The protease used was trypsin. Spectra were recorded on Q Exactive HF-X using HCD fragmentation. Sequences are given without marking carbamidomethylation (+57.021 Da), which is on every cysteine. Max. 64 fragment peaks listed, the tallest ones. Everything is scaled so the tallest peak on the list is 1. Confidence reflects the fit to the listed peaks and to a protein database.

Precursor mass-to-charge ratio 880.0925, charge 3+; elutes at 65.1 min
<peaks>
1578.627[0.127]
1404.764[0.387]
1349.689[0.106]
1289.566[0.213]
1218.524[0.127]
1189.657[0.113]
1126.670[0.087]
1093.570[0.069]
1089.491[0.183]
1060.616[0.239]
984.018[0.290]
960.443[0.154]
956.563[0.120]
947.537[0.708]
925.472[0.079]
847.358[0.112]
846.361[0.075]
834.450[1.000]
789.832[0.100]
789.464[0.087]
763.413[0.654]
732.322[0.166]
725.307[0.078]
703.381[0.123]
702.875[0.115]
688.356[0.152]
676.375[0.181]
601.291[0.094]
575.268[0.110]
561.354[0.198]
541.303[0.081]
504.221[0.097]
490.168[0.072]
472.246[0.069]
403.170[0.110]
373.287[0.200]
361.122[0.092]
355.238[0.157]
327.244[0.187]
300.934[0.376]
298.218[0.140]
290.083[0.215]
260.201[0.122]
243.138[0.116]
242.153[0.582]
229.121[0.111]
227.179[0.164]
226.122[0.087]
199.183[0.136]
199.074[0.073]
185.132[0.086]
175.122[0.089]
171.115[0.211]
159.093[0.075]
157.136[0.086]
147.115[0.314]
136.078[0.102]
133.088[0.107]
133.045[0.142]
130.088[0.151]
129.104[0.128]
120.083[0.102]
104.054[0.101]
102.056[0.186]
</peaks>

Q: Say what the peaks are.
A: imm E 102.056 | imm M 104.054 | y1-H2O 129.104 | y1-NH3 130.088 | imm C(cam) 133.045 | y1 147.115 | int LA-CO 157.136 | int LA 185.132 | int LL-CO 199.183 | b2-H2O 226.122 | int LL 227.179 | int LD 229.121 | int LE 243.138 | y2 260.201 | int CE 290.083 | int LLA 298.218 | int EAC 361.122 | y3 373.287 | int CEL 403.170 | b4 472.246 | int EEAC 490.168 | y5 561.354 | b5 601.291 | y6 676.375 | b12(2+) 725.307 | b6 732.322 | y7 763.413 | b13(2+) 789.832 | y8 834.450 | b14(2+) 846.361 | b7 847.358 | y9 947.537 | b8 960.443 | y10 1060.616 | b9 1089.491 | y11 1189.657 | b10 1218.524 | b11 1289.566 | y12 1349.689 | b13 1578.627

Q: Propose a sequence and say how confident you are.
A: DKLDEMDLEEACELLASDGMLIK 0.99

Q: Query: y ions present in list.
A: y1, y2, y3, y5, y6, y7, y8, y9, y10, y11 and y12.